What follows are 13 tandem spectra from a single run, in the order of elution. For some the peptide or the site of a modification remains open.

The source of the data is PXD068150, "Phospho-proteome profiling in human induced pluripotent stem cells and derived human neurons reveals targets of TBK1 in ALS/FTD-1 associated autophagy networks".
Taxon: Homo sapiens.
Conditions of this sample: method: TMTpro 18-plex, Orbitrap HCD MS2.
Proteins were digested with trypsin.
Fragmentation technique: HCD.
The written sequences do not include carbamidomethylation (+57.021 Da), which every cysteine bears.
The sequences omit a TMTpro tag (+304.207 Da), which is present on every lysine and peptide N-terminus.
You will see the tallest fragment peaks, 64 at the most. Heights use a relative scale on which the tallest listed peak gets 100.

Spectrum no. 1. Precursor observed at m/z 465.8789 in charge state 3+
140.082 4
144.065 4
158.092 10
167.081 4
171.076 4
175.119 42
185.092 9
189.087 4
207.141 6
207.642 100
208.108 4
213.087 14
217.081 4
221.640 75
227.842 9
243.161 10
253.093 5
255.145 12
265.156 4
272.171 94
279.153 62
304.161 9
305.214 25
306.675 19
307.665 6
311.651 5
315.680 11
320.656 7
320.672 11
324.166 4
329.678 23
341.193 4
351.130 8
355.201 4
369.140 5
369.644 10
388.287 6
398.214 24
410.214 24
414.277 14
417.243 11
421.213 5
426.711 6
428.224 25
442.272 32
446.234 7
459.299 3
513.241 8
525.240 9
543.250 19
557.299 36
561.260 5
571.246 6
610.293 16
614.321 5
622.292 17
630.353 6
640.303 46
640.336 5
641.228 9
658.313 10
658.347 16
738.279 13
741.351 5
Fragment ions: 272.17: y2, 221.64: b1++, 279.15: b2++, 640.30: y6-H3PO4, 175.12: y1, 557.30: b2, 442.27: b1, 428.22: y4-H3PO4, 305.21: whole tag, 329.68: b3++, 543.25: y5-H3PO4, 658.35: b3, 414.28: a1, 213.09: int(PD), 738.28: y6, 255.15: y2-NH3, 320.67: b3-H2O++, 158.09: y1-NH3, 369.64: y6++, 185.09: int(PD-CO), 641.23: y5, 320.66: y6-H3PO4++, 426.71: b5-H2O++, 630.35: a3, 741.35: y7-H3PO4, 640.34: b3-H2O, 217.08: int(DT), 189.09: int(DT-CO), 341.19: y3-H3PO4
Possible sequences:
* HDTPDSS[Phospho]PR (prob. 95%)
Elemental formula: C48[13C]7H88N15[15N]2O23P | Matched intensity: 63%

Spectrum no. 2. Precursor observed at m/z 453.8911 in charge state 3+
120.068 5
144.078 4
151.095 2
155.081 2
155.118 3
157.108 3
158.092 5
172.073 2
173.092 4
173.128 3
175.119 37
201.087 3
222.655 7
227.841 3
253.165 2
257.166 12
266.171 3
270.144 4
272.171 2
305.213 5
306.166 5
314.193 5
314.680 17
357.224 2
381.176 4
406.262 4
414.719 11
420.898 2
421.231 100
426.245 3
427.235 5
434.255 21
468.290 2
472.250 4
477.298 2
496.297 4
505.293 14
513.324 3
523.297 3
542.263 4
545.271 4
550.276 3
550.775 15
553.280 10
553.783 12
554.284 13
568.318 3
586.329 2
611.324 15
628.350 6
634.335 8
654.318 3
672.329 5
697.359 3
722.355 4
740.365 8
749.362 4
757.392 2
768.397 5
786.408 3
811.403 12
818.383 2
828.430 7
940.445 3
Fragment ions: 421.23: parent-H3PO4+++, 175.12: y1, 434.26: b1, 314.68: y5-H3PO4++, 505.29: b2, 257.17: y4-H3PO4++, 414.72: y7-H3PO4++, 634.34: b3, 222.66: y3++, 828.43: y7-H3PO4, 628.35: y5-H3PO4, 305.21: whole tag, 314.19: y2-NH3, 158.09: y1-NH3, 749.36: b4, 406.26: a1, 173.09: int(AE-CO), 201.09: int(AE), 513.32: y4-H3PO4, 157.11: y1-H2O, 757.39: y6-H3PO4, 818.38: b5-H3PO4, 477.30: a2
Possible sequences:
* EAEDS[Phospho]LRR (prob. 99%)
Elemental formula: C46[13C]7H92N15[15N]2O22P | Matched intensity: 59% | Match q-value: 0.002

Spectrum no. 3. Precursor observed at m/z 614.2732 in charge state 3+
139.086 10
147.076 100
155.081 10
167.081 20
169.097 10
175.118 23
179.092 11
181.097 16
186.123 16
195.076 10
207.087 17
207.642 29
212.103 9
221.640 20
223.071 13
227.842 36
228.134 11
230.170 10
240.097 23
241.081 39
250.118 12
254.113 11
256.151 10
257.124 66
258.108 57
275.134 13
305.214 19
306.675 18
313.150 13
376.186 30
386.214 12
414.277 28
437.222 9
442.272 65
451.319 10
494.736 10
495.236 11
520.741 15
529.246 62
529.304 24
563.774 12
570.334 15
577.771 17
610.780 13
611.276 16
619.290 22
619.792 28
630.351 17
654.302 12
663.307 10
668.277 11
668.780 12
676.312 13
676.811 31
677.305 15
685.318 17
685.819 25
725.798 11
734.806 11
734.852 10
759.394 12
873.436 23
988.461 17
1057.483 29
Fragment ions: 147.08: y1, 257.12: y2-H2O, 442.27: b1, 529.25: b7-H3PO4++, 258.11: y2-NH3, 1057.48: b7-H3PO4, 414.28: a1, 685.82: b10-H3PO4++ isotope, 529.30: b2, 873.44: b5, 221.64: b1++, 305.21: whole tag, 306.68: b3-H2O++, 685.32: b10-H3PO4++, 630.35: b3, 988.46: b6, 577.77: b8-H3PO4++, 275.13: y2, 313.15: int(PTN), 759.39: b4, 668.78: b9-H2O++ isotope, 228.13: int(VQ), 495.24: b6++ isotope, 668.28: b9-H2O++, 725.80: b10-NH3++, 256.15: b2-H2O++, 494.74: b6++, 734.85: b11-H3PO4++, 437.22: b5++
Possible sequences:
* HSTENDS[Phospho]PTNVQQ (prob. 99%)
Elemental formula: C65[13C]7H115N20[15N]2O32P | Matched intensity: 56% | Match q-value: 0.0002

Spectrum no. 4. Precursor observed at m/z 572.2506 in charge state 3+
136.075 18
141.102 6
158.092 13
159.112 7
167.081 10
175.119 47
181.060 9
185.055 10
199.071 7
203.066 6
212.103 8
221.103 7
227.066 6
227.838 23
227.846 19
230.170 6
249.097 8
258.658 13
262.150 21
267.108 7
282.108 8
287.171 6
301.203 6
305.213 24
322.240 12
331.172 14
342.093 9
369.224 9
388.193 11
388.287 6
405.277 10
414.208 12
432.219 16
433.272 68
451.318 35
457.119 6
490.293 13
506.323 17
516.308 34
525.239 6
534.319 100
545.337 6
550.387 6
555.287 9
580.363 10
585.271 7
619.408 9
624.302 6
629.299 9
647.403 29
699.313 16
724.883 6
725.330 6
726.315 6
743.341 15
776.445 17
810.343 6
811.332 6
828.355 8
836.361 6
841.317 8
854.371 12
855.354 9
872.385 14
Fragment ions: 534.32: b2, 433.27: b1, 175.12: y1, 516.31: b2-H2O, 647.40: b3, 305.21: whole tag, 262.15: y2, 506.32: a2, 776.45: b4, 432.22: y4-H3PO4, 331.17: y3-H3PO4, 158.09: y1-NH3, 405.28: a1, 619.41: a3, 841.32: y7-H3PO4
Possible sequences:
* QTLENS[Phospho]QTS[Phospho]SR (prob. 85%)
* QTLENS[Phospho]QTSS[Phospho]R (prob. 5%)
Elemental formula: C56[13C]7H110N18[15N]2O31P2 | Matched intensity: 48% | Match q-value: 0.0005

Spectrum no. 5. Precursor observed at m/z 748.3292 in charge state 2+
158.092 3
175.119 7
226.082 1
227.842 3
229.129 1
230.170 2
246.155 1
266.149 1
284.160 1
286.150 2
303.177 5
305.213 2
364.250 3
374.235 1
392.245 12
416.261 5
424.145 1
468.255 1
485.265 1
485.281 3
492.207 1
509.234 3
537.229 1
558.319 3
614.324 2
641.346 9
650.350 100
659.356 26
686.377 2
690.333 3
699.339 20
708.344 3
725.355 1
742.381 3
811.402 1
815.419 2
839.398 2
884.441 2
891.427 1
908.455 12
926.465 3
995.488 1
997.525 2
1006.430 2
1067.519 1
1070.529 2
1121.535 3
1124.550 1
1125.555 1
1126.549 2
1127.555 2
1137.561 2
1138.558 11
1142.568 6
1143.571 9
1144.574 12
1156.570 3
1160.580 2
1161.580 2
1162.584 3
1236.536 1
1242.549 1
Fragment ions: 699.34: parent-H3PO4++, 392.25: b1, 175.12: y1, 303.18: y3, 416.26: y4, 158.09: y1-NH3, 485.28: y5-H3PO4, 742.38: y7-H3PO4, 364.25: a1, 558.32: b3-H3PO4, 286.15: y3-NH3, 614.32: y6-H3PO4, 686.38: b4-H3PO4, 305.21: whole tag, 815.42: b5-H3PO4, 1006.43: y9-H3PO4, 246.16: y2, 229.13: y2-NH3
Possible sequences:
* SPS[Phospho]QES[Phospho]IGAR (prob. 50%)
* S[Phospho]PSQES[Phospho]IGAR (prob. 45%)

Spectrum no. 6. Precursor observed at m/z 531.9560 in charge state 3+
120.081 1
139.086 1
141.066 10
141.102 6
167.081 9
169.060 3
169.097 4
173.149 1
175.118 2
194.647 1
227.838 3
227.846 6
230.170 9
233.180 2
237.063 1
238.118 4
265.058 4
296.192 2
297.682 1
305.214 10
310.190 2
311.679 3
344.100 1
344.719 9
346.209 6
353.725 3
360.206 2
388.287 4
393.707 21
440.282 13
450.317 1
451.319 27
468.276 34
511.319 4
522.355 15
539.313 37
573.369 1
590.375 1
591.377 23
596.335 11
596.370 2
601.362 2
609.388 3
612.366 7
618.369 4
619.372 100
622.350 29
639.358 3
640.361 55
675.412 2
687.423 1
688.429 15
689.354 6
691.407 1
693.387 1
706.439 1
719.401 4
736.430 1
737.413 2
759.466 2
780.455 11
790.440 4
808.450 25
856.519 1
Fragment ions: 640.36: b3, 539.31: b2, 468.28: b1, 622.35: b3-H2O, 451.32: y1, 808.45: b5, 591.38: y3-H3PO4, 393.71: y4++, 688.43: y4-H3PO4, 522.36: y2, 440.28: a1, 780.46: a5, 305.21: whole tag, 344.72: y4-H3PO4++, 612.37: a3, 689.35: y3, 141.10: int(PA-CO), 719.40: b4-H2O, 511.32: a2, 265.06: int(PS[Phospho]), 169.10: int(PA), 790.44: b5-H2O, 737.41: b4, 759.47: y5-H3PO4, 296.19: y3-H3PO4++, 237.06: int(PS[Phospho]-CO), 856.52: y6-H3PO4
Possible sequences:
* YATPAPS[Phospho]AK (prob. 99%)
Elemental formula: C57[13C]14H115N12[15N]4O22P | Matched intensity: 63% | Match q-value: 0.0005

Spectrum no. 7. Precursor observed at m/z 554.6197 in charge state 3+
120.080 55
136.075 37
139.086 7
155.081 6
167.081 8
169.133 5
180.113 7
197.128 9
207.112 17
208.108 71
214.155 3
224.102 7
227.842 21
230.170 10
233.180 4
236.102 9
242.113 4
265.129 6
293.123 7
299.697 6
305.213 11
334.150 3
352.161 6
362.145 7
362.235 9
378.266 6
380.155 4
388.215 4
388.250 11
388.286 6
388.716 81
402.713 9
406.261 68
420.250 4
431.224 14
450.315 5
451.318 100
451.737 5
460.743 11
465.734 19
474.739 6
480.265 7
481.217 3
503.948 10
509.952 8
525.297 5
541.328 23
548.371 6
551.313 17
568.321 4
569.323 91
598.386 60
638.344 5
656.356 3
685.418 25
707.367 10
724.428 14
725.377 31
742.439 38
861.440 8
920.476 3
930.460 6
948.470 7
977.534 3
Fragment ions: 451.32: y1, 569.32: b2, 406.26: b1, 598.39: y2, 120.08: F immonium, 742.44: y4, 136.08: Y immonium, 725.38: b4-H3PO4, 685.42: y3, 541.33: a2, 551.31: b2-H2O, 724.43: y4-H2O, 305.21: whole tag, 224.10: int(PGS-H2O), 378.27: a1, 155.08: int(PG), 299.70: y2++, 638.34: b3-H2O, 242.11: int(PGS), 420.25: y5++, 656.36: b3
Possible sequences:
* TYSS[Phospho]PGSFK (prob. 98%)
Elemental formula: C60[13C]14H115N12[15N]4O24P | Matched intensity: 57% | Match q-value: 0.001

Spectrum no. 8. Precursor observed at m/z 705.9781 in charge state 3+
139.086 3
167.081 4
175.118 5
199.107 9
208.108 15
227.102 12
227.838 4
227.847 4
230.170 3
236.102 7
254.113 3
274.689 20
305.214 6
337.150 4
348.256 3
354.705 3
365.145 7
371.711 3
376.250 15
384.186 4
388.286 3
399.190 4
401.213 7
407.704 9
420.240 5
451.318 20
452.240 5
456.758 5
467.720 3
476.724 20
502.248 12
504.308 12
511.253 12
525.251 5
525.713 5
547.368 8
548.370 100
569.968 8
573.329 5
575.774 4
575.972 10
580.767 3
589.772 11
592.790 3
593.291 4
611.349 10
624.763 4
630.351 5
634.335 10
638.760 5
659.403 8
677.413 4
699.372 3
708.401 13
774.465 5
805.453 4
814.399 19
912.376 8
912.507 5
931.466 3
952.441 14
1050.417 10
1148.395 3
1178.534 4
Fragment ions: 708.40: y6, 611.35: y5, 634.34: b3, 401.21: y3, 305.21: whole tag, 175.12: y1, 420.24: b1, 384.19: y3-NH3, 805.45: y7, 354.71: y6++, 931.47: b6-H3PO4
Possible sequences:
* DVDVS[Phospho]EDS[Phospho]PPPLPER (prob. 90%)
Elemental formula: C78[13C]7H137N19[15N]2O37P2 | Matched intensity: 13% | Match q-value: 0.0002

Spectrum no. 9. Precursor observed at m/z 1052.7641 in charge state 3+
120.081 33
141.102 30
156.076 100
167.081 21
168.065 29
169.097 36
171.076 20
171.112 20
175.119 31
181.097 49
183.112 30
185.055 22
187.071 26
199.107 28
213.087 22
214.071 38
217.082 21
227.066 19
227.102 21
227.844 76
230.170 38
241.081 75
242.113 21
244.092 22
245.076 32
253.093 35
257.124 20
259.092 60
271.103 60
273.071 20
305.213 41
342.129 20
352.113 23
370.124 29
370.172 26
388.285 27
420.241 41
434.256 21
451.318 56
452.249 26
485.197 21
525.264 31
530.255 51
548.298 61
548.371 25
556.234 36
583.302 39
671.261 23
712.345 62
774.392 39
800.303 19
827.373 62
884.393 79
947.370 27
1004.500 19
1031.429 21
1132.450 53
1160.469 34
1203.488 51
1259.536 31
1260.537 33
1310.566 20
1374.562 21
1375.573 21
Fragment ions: 156.08: y1, 884.39: b5, 827.37: b4, 712.35: b3, 271.10: y2, 1132.45: y10, 1203.49: y11, 420.24: b1, 305.21: whole tag, 583.30: b2, 556.23: y5, 253.09: y2-H2O, 1160.47: b7, 1260.54: b8 isotope, 120.08: F immonium, 1259.54: b8, 947.37: y8, 370.17: y3, 671.26: y6, 1375.57: b9 isotope, 1031.43: b6, 485.20: y4, 1374.56: b9, 257.12: int(AGQ), 1310.57: b9-CH4SO, 800.30: y7
Possible sequences:
* DYEDGM[Oxidation]EVDTT[Phospho]PTVAGQFEDADVDH (prob. 70%)
* DYEDGM[Oxidation]EVDT[Phospho]TPTVAGQFEDADVDH (prob. 15%)
* DYEDGM[Oxidation]EVDTTPT[Phospho]VAGQFEDADVDH (prob. 15%)

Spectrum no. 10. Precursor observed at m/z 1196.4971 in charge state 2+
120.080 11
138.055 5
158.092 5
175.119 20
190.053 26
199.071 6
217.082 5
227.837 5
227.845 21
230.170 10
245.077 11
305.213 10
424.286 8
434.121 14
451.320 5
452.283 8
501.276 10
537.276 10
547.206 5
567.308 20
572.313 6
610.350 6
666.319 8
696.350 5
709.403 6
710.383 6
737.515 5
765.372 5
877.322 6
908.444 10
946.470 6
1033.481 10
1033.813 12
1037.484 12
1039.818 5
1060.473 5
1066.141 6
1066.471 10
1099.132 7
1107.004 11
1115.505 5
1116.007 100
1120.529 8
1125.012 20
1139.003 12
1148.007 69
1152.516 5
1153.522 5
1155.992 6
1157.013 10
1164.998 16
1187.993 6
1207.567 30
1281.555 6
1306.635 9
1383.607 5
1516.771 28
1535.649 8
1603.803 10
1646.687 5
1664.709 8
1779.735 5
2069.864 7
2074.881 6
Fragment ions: 175.12: y1, 567.31: b2, 1037.48: y8, 120.08: F immonium, 908.44: y7, 305.21: whole tag, 537.28: y4, 424.29: a1, 452.28: b1, 666.32: y5, 1281.56: y10, 765.37: b4-H3PO4, 696.35: b3, 1153.52: y9 isotope, 1152.52: y9, 158.09: y1-NH3
Possible sequences:
* FDES[Phospho]M[Oxidation]TEDEIEEQSFR (prob. 85%)
* FDESM[Oxidation]T[Phospho]EDEIEEQSFR (prob. 10%)
Elemental formula: C91[13C]7H148N21[15N]2O42PS | Matched intensity: 20% | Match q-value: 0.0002

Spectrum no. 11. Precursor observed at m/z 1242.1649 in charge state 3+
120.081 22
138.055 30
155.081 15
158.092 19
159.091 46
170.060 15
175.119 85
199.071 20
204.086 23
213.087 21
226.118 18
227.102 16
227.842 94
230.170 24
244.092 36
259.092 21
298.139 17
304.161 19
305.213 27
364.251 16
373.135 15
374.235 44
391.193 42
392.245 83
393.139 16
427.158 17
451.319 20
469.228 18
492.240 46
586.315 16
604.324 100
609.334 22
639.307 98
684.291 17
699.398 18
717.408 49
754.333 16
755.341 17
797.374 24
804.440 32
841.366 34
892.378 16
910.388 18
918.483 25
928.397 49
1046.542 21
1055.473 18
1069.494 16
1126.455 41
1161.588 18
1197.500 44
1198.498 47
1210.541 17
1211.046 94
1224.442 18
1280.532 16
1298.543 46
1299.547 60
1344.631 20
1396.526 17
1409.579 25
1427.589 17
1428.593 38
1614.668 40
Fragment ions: 604.32: b3, 639.31: y5, 175.12: y1, 392.25: b1, 1299.55: y12-H3PO4 isotope, 717.41: b4, 1198.50: y11-H3PO4 isotope, 1298.54: y12-H3PO4, 492.24: y4, 159.09: W immonium, 1197.50: y11-H3PO4, 391.19: y3, 1126.46: y10-H3PO4, 244.09: int(DQ), 841.37: y7, 804.44: b5, 305.21: whole tag, 918.48: b6, 120.08: F immonium, 259.09: int(EE), 1046.54: b7, 213.09: int(PD), 1344.63: b10-H3PO4, 158.09: y1-NH3, 304.16: y2, 910.39: y8-H3PO4, 699.40: b4-H2O, 1224.44: y10, 1427.59: y13-H3PO4, 1396.53: y12, 754.33: y6, 364.25: a1, 586.32: b3-H2O, 373.14: int(NEE)
Possible sequences:
* SPDLSNQNS[Phospho]DQANEEWETASES[Phospho]SDFTSER (prob. 50%)
* SPDLSNQNS[Phospho]DQANEEWETAS[Phospho]ESSDFTSER (prob. 45%)

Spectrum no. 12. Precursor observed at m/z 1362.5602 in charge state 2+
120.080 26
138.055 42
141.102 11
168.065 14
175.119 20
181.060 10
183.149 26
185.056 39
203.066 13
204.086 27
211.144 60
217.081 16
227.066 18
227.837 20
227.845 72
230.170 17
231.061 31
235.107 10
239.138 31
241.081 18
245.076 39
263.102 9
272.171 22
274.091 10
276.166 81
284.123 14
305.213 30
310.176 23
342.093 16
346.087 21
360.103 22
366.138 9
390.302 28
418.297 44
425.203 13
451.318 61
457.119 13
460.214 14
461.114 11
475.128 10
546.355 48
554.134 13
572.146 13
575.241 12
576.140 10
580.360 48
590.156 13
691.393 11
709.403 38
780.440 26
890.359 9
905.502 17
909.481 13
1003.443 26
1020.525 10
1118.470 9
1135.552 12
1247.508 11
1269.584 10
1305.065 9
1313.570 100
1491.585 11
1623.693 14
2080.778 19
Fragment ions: 1313.57: parent-H3PO4++, 276.17: y2, 546.36: b2, 418.30: b1, 305.21: whole tag, 390.30: a1, 1003.44: y8-H3PO4, 120.08: F immonium, 360.10: int(DDE), 346.09: int(DDD), 175.12: y1, 2080.78: y17-H3PO4, 905.50: b5, 342.09: int(DDE-H2O), 1623.69: b11, 460.21: y4-H3PO4, 1135.55: b7, 575.24: y5-H3PO4, 1491.59: y12-H3PO4, 1247.51: y10-H3PO4, 1020.53: b6, 475.13: int(DDDE), 1118.47: y9-H3PO4, 890.36: y7-H3PO4
Possible sequences:
* IQPFDDDEDEDIWEDS[Phospho]DTR (prob. 99%)
Elemental formula: C106[13C]7H164N25[15N]2O49P | Matched intensity: 40% | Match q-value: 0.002

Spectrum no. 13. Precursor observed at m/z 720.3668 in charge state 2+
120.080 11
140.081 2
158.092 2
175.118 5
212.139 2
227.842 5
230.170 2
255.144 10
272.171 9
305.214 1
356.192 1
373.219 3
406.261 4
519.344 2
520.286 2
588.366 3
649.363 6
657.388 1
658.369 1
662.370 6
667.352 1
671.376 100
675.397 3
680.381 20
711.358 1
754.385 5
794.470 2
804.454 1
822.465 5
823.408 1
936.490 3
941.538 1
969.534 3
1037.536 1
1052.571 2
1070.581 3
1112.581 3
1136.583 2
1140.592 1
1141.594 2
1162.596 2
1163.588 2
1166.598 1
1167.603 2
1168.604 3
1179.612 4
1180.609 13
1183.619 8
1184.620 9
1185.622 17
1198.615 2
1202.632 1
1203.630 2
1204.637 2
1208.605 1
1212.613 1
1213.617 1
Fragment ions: 671.38: parent-H3PO4++, 120.08: F immonium, 255.14: y2-NH3, 272.17: y2, 822.47: b5-H3PO4, 175.12: y1, 754.39: y6, 406.26: b1, 588.37: b3-H3PO4, 675.40: b4-H3PO4, 969.53: b6-H3PO4, 936.49: y8-H3PO4, 373.22: y3, 1070.58: b7-H3PO4, 520.29: y4, 158.09: y1-NH3, 519.34: b2, 711.36: parent-H2O++, 356.19: y3-NH3, 305.21: whole tag, 667.35: y5, 823.41: y7-H3PO4
Possible sequences:
* TLS[Phospho]SFFTPR (prob. 98%)
Elemental formula: C57[13C]7H100N13[15N]2O20P | Matched intensity: 57%